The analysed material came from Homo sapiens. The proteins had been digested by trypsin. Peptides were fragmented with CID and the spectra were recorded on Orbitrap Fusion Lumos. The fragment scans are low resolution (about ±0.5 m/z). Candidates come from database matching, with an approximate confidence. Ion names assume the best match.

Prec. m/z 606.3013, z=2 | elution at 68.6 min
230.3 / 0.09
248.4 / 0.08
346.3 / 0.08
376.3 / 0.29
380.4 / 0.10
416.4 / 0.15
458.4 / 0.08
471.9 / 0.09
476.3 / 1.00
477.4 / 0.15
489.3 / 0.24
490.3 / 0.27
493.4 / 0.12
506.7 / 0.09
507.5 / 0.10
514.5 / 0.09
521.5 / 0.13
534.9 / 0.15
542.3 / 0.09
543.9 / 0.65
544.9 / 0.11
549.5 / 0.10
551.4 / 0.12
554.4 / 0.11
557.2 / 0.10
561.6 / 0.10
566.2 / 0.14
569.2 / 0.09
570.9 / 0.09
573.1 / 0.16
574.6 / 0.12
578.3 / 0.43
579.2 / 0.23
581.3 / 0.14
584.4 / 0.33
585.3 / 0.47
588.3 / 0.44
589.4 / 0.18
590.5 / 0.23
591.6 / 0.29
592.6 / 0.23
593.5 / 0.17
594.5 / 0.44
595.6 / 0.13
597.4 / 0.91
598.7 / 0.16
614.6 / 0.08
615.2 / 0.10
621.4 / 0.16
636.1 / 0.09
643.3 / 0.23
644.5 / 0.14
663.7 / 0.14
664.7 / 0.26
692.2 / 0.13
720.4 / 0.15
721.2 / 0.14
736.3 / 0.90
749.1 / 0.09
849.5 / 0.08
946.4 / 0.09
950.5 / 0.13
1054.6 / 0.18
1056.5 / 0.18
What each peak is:
m/z 476.3: y4
m/z 720.4: y6
m/z 621.4: b3
m/z 736.3: b4
m/z 849.5: b5
m/z 950.5: b6
m/z 346.3: y3-NH3
m/z 458.4: y4-H2O
m/z 597.4: parent-H2O 2+
m/z 477.4: y4 13C
Proposed sequence: (tmt)-C(mmts)LEDLTSR
Est. probability: 95%
Precursor error: -0.7 ppm | Explained intensity: 27% | Bonds covered: 5 of 7 | Order not shown by the fragments: C1-L2, S7-R8